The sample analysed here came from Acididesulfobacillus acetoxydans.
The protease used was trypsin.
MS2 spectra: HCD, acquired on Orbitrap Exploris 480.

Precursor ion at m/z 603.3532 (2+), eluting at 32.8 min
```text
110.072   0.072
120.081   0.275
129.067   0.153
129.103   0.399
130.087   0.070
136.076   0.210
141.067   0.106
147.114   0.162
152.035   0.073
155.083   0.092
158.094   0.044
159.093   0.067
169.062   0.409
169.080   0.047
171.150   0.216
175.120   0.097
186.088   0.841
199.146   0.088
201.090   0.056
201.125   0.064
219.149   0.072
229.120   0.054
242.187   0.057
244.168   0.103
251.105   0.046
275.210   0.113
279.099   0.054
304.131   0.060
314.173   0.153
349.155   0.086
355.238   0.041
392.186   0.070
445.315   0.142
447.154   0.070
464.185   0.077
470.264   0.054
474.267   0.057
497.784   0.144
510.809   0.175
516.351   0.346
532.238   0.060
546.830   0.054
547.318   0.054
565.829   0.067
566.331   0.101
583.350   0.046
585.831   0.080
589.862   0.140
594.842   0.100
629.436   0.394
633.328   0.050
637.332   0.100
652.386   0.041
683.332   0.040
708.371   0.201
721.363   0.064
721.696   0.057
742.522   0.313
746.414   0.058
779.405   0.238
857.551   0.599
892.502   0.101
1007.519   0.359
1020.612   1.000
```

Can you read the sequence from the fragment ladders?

The uncharged mass of the precursor at m/z 603.3532 (2+) is 1204.692 Da.

Stepping through the y ions from the C-terminus, beginning from water plus a proton (19.018):
y1 147.114: +128.096 = K
y2 275.210: +128.096 = K
y4 445.315: +170.105 = possibly A + V, or G + L/I
y5 516.351: +71.036 = A
y6 629.436: +113.085 = L/I
y7 742.522: +113.086 = L/I
y8 857.551: +115.029 = D
y9 1020.612: +163.061 = Y
What remains between the final y ion and the whole peptide (MH+)? 185.09 = possibly A + N, or G + Q

For the b series, read from the N-terminus and start from a proton (1.007):
b2 186.088: +185.081 = possibly A + N, or G + Q
b3 349.155: +163.067 = Y
b4 464.185: +115.030 = D

The steps fix (185.081 Da)YDLLA(170.105 Da)KK, where a mass stands for residues that they leave open. L is written for L/I.

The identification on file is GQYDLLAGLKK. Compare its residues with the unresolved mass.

185.081 = GQ (calculated 185.080)
170.105 = GL (calculated 170.106)
Calculated mass 1204.682 Da; observed 1204.692 Da.

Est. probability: 0.99
Fragment assignments: internal AG at 129.067 | y1-H2O at 129.103 | y1-NH3 at 130.087 | imm(Y) at 136.076 | y1 at 147.114 | a2 at 158.094 | b2-NH3 at 169.062 | b2 at 186.088 | internal DL-CO at 201.125 | internal DL at 229.120 | internal LK at 242.187 | internal YD-CO at 251.105 | y2 at 275.210 | internal YD at 279.099 | b3 at 349.155 | internal LLAG at 355.238 | internal YDL at 392.186 | y4 at 445.315 | b4-NH3 at 447.154 | b4 at 464.185 | y9(2+) at 510.809 | y5 at 516.351 | y10-H2O(2+) at 565.829 | y10-NH3(2+) at 566.331 | prec-NH3(2+) at 594.842 | y6 at 629.436 | y7 at 742.522 | y8 at 857.551 | y9 at 1020.612